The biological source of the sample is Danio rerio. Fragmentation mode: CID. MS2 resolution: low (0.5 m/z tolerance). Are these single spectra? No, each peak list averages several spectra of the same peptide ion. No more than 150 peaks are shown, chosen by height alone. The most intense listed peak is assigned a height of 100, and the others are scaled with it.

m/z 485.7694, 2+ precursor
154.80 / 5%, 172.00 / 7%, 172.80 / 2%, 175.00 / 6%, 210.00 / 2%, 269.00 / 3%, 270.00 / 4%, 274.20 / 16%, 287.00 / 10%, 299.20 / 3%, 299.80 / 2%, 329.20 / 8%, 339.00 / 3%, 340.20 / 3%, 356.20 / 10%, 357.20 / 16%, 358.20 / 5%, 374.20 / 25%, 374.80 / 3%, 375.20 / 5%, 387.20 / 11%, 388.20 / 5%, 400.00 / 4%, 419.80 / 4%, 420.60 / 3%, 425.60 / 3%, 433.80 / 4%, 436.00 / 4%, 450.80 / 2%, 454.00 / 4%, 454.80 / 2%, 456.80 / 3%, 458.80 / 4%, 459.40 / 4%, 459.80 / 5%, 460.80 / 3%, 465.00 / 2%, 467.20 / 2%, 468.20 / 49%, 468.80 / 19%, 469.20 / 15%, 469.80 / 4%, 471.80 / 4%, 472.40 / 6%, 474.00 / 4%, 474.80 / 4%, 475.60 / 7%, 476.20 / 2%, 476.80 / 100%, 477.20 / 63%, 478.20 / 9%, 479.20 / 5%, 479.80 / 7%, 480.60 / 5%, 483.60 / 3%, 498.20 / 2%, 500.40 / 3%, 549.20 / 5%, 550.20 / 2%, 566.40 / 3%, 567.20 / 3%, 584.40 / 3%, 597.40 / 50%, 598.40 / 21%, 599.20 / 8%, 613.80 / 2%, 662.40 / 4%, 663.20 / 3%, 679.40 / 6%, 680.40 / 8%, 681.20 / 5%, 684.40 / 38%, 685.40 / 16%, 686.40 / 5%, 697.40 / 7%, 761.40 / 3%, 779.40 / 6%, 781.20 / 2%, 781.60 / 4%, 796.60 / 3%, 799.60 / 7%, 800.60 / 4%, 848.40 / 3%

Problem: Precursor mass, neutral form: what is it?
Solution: Take the m/z, subtract 1.00728, multiply what remains by 2, and you get 969.524 Da.

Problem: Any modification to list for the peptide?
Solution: Modifications to report: none.

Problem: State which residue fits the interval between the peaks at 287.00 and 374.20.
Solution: The gap is 87.20, which matches serine (S), residue mass 87.03.

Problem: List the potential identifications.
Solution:
#1 NGDSPIIVR [0.99]

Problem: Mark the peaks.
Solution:
b2: 172.00
y1: 175.00
b3-H2O: 269.00
b3-NH3: 270.00
y2: 274.20
b3: 287.00
b4-H2O: 356.20
b4-NH3: 357.20
b4-NH3 isotope: 358.20
b4: 374.20
y3: 387.20
precursor-H2O++: 476.80
y4: 500.40
b6-NH3: 567.20
b6: 584.40
y5: 597.40
y5 isotope: 598.40
b7-H2O: 679.40
b7-NH3: 680.40
y6: 684.40
y6 isotope: 685.40
b7: 697.40
b8-NH3: 779.40

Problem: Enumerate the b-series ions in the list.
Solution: b2, b3, b4, b6 and b7.